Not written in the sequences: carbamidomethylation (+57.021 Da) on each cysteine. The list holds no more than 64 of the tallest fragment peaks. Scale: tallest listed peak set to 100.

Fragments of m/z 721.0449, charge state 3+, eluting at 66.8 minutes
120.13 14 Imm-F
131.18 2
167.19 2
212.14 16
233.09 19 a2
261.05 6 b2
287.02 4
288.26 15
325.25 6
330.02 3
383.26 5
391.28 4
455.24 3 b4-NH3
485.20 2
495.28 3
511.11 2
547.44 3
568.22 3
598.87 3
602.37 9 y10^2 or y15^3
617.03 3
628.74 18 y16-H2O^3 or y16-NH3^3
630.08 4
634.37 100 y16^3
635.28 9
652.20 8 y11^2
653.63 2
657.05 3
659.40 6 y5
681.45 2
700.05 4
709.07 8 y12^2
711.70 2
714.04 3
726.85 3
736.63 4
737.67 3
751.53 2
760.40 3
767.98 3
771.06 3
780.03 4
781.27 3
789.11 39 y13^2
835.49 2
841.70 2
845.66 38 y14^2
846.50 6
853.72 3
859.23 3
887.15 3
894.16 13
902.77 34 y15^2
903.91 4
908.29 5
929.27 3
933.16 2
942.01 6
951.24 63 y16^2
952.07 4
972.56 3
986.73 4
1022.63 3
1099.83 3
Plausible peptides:
1. FLPNLCNVTLQSDTLNRR 99%
Modified residues: only the fixed ones | Calculated monoisotopic mass: 2160.1110 Da | Protein match: Large ribosomal subunit protein bL28 (rpmB, A9W6T5) | Precursor neutral mass: 2160.113 Da | Order not fixed by the main ion series: F1-L2, V8-D13, T14-R18

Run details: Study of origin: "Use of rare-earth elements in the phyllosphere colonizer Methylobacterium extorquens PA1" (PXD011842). The sample under study is from Methylorubrum extorquens PA1. Recorded for this sample: strain: PA1; material: bacterial cells; setting: in planta (Arabidopsis thaliana phyllosphere). Enzyme: trypsin. Data were collected with HCD fragmentation on Orbitrap Fusion. Low-resolution MS/MS; allow 0.5 m/z on fragment masses.